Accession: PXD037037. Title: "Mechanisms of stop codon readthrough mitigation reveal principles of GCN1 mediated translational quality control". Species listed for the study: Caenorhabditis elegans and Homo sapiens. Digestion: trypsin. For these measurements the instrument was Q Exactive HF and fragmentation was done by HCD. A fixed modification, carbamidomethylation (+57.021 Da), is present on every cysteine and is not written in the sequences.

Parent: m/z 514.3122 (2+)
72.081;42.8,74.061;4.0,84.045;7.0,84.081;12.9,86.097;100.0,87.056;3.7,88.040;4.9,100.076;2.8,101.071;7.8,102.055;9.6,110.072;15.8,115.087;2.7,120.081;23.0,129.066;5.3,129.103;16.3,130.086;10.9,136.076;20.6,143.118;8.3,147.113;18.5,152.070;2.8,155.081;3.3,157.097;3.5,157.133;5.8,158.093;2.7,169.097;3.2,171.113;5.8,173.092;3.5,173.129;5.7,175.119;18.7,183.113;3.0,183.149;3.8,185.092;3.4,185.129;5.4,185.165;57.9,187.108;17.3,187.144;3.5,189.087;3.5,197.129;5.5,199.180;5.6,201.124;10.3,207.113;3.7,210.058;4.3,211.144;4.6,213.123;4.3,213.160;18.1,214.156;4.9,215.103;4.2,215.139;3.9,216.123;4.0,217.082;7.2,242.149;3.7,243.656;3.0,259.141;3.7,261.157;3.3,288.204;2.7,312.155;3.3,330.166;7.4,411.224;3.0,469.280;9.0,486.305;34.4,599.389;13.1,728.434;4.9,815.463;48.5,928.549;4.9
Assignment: VLSEIPITR
Confidence: 0.99
Modified residues: none | Molecular formula: C46H82N12O14 | Error: +2.4 ppm | Bonds covered: 6 of 8 | Source protein: InTestinal NeureXin-like (itx-1, O45000) | Measured neutral mass: 1026.610 Da | Order not shown by the fragments: P6-T8
Explained peaks: 72.081 = V immonium; 74.061 = T immonium; 84.045 = E-H2O immonium; 86.097 = L/I immonium; 102.055 = E immonium; 158.093 = y1-NH3; 173.129 = int LS-CO; 175.119 = y1; 183.113 = int LS-H2O; 183.149 = int IP-CO; 185.165 = a2; 187.144 = int IT-CO; 189.087 = int SE-CO; 197.129 = int IT-H2O; 201.124 = int LS; 211.144 = int IP; 213.160 = b2; 215.139 = int IT; 217.082 = int SE; 243.656 = y4++; 259.141 = y2-NH3; 312.155 = int LSE-H2O; 330.166 = int LSE; 411.224 = b4-H2O; 469.280 = y4-NH3; 486.305 = y4; 599.389 = y5; 728.434 = y6; 815.463 = y7; 928.549 = y8